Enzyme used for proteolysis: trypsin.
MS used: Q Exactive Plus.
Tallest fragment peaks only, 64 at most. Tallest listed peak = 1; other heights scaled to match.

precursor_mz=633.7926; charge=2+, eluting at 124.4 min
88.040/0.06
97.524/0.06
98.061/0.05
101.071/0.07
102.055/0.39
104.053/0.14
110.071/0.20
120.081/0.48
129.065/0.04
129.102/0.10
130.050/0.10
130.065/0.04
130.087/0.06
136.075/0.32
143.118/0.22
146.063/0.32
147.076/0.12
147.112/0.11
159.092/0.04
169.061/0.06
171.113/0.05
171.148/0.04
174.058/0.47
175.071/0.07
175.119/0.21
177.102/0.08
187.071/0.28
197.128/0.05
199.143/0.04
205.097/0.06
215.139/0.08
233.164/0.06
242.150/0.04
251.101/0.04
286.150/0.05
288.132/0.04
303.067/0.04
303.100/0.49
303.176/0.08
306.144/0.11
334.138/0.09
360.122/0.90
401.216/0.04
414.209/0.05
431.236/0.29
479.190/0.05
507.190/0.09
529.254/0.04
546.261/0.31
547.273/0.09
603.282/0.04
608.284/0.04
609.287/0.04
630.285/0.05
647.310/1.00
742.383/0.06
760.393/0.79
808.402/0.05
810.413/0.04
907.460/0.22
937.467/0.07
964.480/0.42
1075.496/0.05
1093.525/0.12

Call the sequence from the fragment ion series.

With m/z 633.7926 and charge 2+, the precursor has a neutral mass of 1265.571 Da.

y series, C-terminal residue first, counted from water plus a proton (19.018):
y1 175.119: +156.101 = R
y2 303.176: +128.057 = Q
y3 431.236: +128.060 = Q
y4 546.261: +115.025 = D
y5 647.310: +101.049 = T
y6 760.393: +113.083 = L/I
y7 907.460: +147.067 = F
y8 964.480: +57.020 = G
y9 1093.525: +129.045 = E
Gap between the last y ion and the whole peptide (MH+): 173.05 = M with the terminal +42.01

b series (read from the N-terminus; start 1.007, a proton):
b1 174.058: +173.051 = M with the terminal +42.01
b2 303.100: +129.042 = E
b3 360.122: +57.022 = G
b4 507.190: +147.068 = F

[+42.0106]-MEGFLTDQQR matches; calculated mass 1265.571 Da. The ladders do not distinguish L from I.

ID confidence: 0.99
Fragment ions: 88.040 imm(D) | 101.071 imm(Q) | 102.055 imm(E) | 104.053 imm(M) | 120.081 imm(F) | 146.063 a1 | 169.061 internal EG-18 | 174.058 b1 | 175.119 y1 | 177.102 internal GF-28 | 187.071 internal EG | 197.128 internal LT-18 | 205.097 internal GF | 215.139 internal LT | 286.150 y2-17 | 303.100 b2 | 303.176 y2 | 334.138 internal EGF | 360.122 b3 | 414.209 y3-17 | 431.236 y3 | 507.190 b4 | 546.261 y4 | 630.285 y5-17 | 647.310 y5 | 742.383 y6-18 | 760.393 y6 | 907.460 y7 | 964.480 y8 | 1093.525 y9